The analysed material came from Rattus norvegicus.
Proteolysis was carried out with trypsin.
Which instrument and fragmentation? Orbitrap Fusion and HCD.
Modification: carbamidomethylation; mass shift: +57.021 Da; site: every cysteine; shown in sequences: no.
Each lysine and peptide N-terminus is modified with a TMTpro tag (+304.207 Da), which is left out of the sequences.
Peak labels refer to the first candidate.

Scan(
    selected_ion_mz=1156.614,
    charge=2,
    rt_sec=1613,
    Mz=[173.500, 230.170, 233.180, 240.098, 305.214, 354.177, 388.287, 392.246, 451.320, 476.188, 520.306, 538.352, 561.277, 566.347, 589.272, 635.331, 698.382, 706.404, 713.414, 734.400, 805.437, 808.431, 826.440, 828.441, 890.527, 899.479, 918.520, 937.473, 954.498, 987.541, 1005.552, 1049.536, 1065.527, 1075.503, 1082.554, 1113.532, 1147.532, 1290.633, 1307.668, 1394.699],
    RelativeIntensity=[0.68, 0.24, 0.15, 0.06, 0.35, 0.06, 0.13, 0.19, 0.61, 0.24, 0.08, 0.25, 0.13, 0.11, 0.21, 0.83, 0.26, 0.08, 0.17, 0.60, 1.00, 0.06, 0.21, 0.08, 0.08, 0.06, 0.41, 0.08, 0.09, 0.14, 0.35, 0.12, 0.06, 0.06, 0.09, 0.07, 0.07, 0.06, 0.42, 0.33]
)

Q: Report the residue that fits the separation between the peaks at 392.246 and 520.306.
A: Spacing 128.060 -> glutamine (Q), residue mass 128.059.

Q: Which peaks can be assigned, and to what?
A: y1+ +K = 451.320; y2+ +S = 538.352; y3+ +C = 698.382; y4+ +Q = 826.440; y5+ +Q = 954.498; y6+ +Q = 1082.554; y8+ +PQ = 1307.668; y9+ +S = 1394.699; b1+ +S = 392.246; b2+ +Q = 520.306; b3+ +D = 635.331; b4+ +V = 734.400; b5+ +A = 805.437; b6+ +I = 918.520; b7+ +S = 1005.552; y4-H2O+ = 808.431; y5-NH3+ = 937.473; y6-NH3+ = 1065.527; y8-NH3+ = 1290.633; b7-H2O+ = 987.541; a4+ = 706.404; a6+ = 890.527; int PQQ = 354.177; tag ion = 305.214

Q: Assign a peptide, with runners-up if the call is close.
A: SQDVAISPQQQQCSK
Estimated probability: 0.99
Other contenders: n/a

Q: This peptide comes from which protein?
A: Enhancer of mRNA-decapping protein 3 (Edc3, F1M7Z1), residues 125 to 139 (shared; other genes: 1).

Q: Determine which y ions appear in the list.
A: y1, y2, y3, y4, y5, y6, y8 and y9.

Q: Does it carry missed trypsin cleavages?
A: Missed cleavages: none.

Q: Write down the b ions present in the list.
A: b1, b2, b3, b4, b5, b6 and b7.